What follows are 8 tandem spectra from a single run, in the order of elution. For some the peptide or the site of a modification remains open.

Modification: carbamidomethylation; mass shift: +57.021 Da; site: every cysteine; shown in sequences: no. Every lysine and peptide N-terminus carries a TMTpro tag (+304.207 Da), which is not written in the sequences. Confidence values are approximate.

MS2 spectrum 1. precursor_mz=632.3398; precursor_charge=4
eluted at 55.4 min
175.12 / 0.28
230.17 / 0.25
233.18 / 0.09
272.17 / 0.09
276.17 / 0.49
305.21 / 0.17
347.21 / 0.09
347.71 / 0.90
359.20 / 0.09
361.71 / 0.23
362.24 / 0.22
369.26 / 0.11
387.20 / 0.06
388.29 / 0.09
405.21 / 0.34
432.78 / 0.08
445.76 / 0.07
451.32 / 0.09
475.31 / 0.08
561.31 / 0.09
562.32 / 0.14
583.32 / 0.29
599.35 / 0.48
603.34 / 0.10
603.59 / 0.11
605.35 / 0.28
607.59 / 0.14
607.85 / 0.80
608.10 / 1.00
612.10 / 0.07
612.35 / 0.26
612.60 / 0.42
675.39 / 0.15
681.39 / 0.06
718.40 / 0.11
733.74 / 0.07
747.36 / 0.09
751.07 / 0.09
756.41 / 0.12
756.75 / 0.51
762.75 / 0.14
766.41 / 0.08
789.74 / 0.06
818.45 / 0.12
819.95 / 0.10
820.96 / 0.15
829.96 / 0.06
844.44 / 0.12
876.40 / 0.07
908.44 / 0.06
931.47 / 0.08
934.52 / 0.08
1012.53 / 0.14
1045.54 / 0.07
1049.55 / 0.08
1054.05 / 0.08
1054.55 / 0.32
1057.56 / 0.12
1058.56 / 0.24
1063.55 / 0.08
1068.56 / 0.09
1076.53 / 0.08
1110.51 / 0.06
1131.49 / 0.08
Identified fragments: y1 at 175.12, y2 at 276.17, tag ion at 305.21, b1^2+ at 369.26, y3-H2O at 387.20, y3 at 405.21, parent-H3PO4^4+ at 607.85, parent-H3PO4^4+ 13C at 608.10, y6 at 747.36, y7 at 876.40, y10-H3PO4 at 1131.49
Matches: {"KQKGS[Phospho]EENLDETR": 0.99}
Molecular formula: C85[13C]21H180N23[15N]6O38P | Protein: Alpha-adducin (Add1, Q9QYC0) | Residues the ladder does not order: Q2-E6, N8-D10

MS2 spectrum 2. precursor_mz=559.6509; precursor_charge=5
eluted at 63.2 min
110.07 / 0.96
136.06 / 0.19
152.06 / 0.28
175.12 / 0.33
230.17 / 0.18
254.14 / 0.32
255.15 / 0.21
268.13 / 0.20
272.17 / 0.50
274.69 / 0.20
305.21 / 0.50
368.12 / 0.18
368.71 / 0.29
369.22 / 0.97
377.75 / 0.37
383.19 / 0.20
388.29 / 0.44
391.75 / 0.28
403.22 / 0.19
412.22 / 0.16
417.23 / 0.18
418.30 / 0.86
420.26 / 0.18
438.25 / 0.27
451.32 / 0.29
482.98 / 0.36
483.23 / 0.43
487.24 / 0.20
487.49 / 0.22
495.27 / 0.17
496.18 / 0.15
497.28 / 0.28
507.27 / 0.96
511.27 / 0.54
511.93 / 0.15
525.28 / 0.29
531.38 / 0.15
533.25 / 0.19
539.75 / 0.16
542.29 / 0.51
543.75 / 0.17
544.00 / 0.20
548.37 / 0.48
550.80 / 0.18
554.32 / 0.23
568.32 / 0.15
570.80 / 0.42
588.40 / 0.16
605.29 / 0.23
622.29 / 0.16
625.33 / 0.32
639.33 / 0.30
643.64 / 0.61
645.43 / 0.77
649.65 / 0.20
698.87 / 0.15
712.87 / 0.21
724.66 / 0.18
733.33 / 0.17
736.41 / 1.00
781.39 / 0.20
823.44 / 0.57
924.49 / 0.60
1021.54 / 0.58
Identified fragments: immonium H at 110.07, y1 at 175.12, y2-NH3 at 255.15, y2 at 272.17, tag ion at 305.21, int. HDD at 368.12, y3 at 369.22, b5^2+ at 391.75, b1 at 418.30, b6^2+ at 420.26, y4-H3PO4 at 438.25, int. HDDQ at 496.18, y5-H3PO4 at 525.28, b2 at 531.38, b8^2+ at 542.29, b9^2+ at 570.80, b3 at 588.40, b14^3+ at 605.29, b10^2+ at 639.33, b15^3+ at 643.64, b4 at 645.43, b11^2+ at 712.87, b17^3+ at 724.66, b12^2+ at 781.39
Matches: {"LLGGHGEDGHFHHDDQDSS[Phospho]PPR": 0.90, "LLGGHGEDGHFHHDDQDS[Phospho]SPPR": 0.05}
Molecular formula: C109[13C]7H170N35[15N]2O42P | Protein: BUD13 homolog (Bud13, Q8R149) | Residues the ladder does not order: E7-D8, H13-D14, Q16-D17, S18-S19

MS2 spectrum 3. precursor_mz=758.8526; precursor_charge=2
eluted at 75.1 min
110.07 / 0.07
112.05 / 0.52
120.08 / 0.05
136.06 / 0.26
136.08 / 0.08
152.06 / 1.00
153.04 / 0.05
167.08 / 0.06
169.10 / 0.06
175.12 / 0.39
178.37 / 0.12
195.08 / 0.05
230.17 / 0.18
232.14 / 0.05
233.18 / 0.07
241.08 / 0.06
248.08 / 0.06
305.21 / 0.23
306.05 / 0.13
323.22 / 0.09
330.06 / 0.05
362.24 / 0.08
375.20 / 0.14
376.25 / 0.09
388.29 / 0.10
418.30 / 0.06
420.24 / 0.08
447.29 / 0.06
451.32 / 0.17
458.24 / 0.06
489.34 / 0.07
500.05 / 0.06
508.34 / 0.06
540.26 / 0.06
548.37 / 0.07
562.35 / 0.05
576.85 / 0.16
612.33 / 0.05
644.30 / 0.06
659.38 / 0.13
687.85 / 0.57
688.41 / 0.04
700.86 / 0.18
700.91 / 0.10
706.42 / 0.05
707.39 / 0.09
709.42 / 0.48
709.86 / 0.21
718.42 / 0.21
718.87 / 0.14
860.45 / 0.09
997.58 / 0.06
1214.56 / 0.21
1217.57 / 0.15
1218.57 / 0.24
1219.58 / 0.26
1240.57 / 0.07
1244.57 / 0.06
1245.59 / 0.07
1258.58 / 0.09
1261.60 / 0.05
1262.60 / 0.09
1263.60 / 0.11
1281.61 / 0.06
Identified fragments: immonium F at 120.08, immonium Y at 136.08, y1 at 175.12, tag ion at 305.21, b1 at 362.24, y3 at 375.20, y4-H3PO4 at 458.24, b3 at 612.33, parent-H3PO4^2+ at 709.86, b5 at 860.45
Matches: {"GYSFTTT[Phospho]AER": 0.80, "GYSFTT[Phospho]TAER": 0.05}

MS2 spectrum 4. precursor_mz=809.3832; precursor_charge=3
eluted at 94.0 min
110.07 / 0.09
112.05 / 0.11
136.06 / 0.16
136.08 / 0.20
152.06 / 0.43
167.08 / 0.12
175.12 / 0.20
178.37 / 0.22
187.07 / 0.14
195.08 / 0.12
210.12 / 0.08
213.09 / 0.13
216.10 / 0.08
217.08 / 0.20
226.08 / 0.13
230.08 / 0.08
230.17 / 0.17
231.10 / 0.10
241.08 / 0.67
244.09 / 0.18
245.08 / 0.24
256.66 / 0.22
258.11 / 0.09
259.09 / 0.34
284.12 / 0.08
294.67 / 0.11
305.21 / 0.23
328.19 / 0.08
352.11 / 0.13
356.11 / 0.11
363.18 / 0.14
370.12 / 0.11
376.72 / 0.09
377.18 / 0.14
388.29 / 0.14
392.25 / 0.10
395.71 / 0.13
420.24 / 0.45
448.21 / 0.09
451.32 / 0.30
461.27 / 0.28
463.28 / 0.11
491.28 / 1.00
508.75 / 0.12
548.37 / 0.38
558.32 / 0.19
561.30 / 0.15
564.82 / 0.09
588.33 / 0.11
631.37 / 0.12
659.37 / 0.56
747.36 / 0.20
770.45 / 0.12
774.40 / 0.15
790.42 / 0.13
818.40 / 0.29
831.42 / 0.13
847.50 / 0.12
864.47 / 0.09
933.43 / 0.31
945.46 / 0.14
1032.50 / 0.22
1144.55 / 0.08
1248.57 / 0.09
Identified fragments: y1 at 175.12, y4-NH3^2+ at 216.10, tag ion at 305.21, b1 at 392.25, y4 at 448.21, b2-H3PO4 at 461.27, b3-H3PO4 at 558.32, y5 at 561.30, y7 at 747.36, y8 at 818.40, y9 at 933.43, y10 at 1032.50, y12 at 1248.57
Matches: {"SS[Phospho]PPPLSGASEVDAGELGSER": 0.98}
Molecular formula: C92[13C]7H162N25[15N]2O41P | Protein: Protein C-mannosyl-transferase DPY19L1 (Dpy19l1, A6X919) | Residues the ladder does not order: S2-A9, S10-E11, G15-E16, G18-E20

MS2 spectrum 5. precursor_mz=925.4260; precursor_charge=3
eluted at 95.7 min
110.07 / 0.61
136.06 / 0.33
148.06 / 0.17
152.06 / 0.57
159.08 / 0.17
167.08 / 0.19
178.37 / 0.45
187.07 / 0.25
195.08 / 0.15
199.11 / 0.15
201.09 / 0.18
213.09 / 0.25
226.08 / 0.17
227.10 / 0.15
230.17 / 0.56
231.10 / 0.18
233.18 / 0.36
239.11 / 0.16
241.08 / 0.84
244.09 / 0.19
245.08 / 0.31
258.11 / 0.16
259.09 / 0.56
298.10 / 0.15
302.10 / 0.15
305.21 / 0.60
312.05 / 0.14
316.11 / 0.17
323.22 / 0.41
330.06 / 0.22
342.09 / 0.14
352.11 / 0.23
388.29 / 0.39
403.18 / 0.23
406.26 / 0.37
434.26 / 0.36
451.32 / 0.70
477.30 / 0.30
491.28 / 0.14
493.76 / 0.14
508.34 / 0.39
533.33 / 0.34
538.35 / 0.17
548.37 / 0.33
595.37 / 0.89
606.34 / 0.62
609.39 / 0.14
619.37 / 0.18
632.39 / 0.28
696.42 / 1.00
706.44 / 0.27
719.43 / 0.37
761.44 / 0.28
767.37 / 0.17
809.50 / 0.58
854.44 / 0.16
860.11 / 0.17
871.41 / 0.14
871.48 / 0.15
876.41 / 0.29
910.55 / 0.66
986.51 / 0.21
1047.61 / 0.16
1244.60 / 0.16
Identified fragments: immonium H at 110.07, int. EEG-H2O at 298.10, tag ion at 305.21, int. EEG at 316.11, b1 at 406.26, y1 at 451.32, b2 at 477.30, y2 at 538.35, y3 at 595.37, b3 at 606.34, y4 at 696.42, b4 at 719.43, y5 at 809.50, y6 at 910.55, y7 at 1047.61
Matches: {"TAELS[Phospho]T[Phospho]DEEEGTHTLTGSK": 0.50, "TAELS[Phospho]TDEEEGT[Phospho]HTLTGSK": 0.25, "TAELST[Phospho]DEEEGT[Phospho]HTLTGSK": 0.20}
Protein: Intron Large complex component GCFC2 (Gcfc2, Q8BKT3)

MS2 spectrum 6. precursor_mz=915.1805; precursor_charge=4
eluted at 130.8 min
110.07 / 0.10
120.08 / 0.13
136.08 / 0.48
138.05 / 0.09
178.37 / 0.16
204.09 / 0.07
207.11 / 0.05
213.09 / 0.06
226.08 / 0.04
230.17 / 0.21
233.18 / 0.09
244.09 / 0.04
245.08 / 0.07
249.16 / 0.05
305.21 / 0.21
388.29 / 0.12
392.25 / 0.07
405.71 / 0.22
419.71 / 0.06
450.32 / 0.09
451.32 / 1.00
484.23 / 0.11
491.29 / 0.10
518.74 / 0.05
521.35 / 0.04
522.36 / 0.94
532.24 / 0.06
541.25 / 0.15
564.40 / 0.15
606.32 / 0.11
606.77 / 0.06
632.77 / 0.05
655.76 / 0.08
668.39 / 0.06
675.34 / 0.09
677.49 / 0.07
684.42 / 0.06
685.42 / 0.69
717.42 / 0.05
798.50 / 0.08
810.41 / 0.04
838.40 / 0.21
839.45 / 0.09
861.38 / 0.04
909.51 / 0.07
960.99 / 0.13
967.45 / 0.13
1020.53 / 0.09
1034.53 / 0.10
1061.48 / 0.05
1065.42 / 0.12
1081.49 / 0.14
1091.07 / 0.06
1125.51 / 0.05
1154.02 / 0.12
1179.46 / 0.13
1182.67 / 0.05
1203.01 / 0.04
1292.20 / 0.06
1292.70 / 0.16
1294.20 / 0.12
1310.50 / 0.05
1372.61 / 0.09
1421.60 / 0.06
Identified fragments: immonium H at 110.07, immonium Y at 136.08, int. EN-H2O at 226.08, int. EN at 244.09, tag ion at 305.21, y1 at 451.32, b1 at 491.29, y2 at 522.36, b2 at 606.32, y3-NH3 at 668.39, b3-H3PO4 at 675.34, y3 at 685.42, y4 at 798.50, b4-H3PO4 at 838.40, b5-H3PO4 at 967.45, b16-H3PO4^2+ at 1061.48, b5 at 1065.42, b6-H3PO4 at 1081.49, b17-H3PO4^2+ at 1125.51, b18-H3PO4^2+ at 1154.02, b6 at 1179.46, b18^2+ at 1203.01, b7 at 1310.50, b23-H2O^2+ at 1421.60
Matches: {"WDS[Phospho]YENMSADGEVLHTQGPVDGSLYAK": 0.99}
Molecular formula: C145[13C]14H240N35[15N]4O55PS | Protein: Tensin-3 (Tns3, Q5SSZ5) | Residues the ladder does not order: S3-E5, S8-G18, P19-S23

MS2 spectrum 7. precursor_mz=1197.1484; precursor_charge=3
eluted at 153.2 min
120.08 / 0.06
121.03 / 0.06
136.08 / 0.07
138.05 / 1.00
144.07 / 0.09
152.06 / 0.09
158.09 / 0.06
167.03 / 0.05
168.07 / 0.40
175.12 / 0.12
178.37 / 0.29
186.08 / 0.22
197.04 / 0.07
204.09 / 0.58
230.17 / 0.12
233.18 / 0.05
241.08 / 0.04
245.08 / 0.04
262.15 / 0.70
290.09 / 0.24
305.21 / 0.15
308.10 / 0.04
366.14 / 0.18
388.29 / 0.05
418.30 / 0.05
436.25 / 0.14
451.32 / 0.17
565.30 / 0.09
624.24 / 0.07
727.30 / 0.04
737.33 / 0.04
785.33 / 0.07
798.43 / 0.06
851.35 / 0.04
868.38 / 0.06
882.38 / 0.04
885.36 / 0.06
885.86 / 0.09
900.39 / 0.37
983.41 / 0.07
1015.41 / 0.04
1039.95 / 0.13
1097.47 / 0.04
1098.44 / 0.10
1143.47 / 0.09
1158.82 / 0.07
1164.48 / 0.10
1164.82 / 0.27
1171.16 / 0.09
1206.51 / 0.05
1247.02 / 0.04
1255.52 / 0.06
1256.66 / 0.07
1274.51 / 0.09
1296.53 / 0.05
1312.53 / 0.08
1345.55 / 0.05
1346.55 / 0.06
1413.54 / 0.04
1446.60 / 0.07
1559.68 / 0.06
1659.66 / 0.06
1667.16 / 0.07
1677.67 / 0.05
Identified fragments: immonium Y at 136.08, y1-NH3 at 158.09, y1 at 175.12, y2 at 262.15, tag ion at 305.21, b1 at 436.25, b2 at 565.30, y5 at 624.24, y6 at 737.33, b11^2+ at 785.33, b5 at 868.38, y7-H2O at 882.38, b13-H3PO4^2+ at 885.36, b13-H3PO4^2+ 13C at 885.86, y7 at 900.39, b6 at 983.41, y8 at 1015.41, y18-H3PO4^2+ at 1039.95, y19-H3PO4^2+ at 1097.47, b7 at 1098.44, y10 at 1143.47, parent-H3PO4^3+ at 1164.48, parent-H3PO4^3+ 13C at 1164.82, y11 at 1274.51, b21-H3PO4^2+ at 1296.53, y23-H3PO4^2+ at 1312.53, y12 at 1345.55, y12 13C at 1346.55, b10 at 1413.54, y13 at 1446.60, y14 at 1559.68
Matches: {"MEGMDDDAEDRMS[Phospho]YLTAMGADYLSCDSR": 0.99}
Molecular formula: C135[13C]7H223N36[15N]2O58PS5 | Protein: Tight junction protein 2 (Tjp2, Q9Z0U1) | Residues the ladder does not order: G3-D5, A8-D10, M12-Y14, G19-A20, S24-D26

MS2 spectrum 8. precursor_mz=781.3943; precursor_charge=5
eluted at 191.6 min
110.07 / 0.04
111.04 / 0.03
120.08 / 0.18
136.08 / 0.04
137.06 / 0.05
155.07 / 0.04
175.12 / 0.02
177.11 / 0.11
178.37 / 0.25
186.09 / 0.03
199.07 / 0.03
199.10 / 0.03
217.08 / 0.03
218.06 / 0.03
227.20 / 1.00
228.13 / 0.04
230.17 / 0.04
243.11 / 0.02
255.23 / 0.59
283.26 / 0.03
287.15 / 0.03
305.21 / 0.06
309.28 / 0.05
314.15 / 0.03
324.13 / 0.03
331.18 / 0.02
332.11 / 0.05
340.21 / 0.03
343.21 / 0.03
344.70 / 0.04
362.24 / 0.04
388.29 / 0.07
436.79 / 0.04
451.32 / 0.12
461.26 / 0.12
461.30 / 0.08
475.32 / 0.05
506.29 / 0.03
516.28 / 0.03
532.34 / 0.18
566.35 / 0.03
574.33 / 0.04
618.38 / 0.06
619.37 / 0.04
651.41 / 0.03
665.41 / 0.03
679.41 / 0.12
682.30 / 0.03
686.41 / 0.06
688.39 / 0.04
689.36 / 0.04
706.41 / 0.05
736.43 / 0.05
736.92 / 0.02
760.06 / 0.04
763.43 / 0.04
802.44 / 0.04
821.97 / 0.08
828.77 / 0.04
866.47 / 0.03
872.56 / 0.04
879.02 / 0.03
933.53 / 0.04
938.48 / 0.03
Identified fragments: immonium H at 110.07, immonium F at 120.08, y1 at 175.12, tag ion at 305.21, y3 at 343.21, b1 at 362.24, y5^2+ at 436.79, b2 at 475.32, b3 at 532.34, a4 at 651.41, b4 at 679.41, b5 at 736.43, y10-H3PO4^2+ at 736.92, y17^3+ at 760.06, y12-H3PO4^2+ at 821.97, y5 at 872.56
Matches: {"GIGFGQGAGCLSTDTGEHLGLQFQQS[Phospho]PKPAR": 0.90}
Molecular formula: C154[13C]14H267N44[15N]4O54PS | Protein: Cysteine and glycine-rich protein 3 (Csrp3, P50462) | Residues the ladder does not order: Q6-D14, T15-S26, P27-K28, P29-A30

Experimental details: Source species: Mus musculus. Recorded for this sample: material: pancreas tissue; extract: phosphopeptide enrichment (Fe-NTA). The proteins were cleaved with trypsin. Recorded with HCD fragmentation (instrument: Orbitrap Fusion Lumos).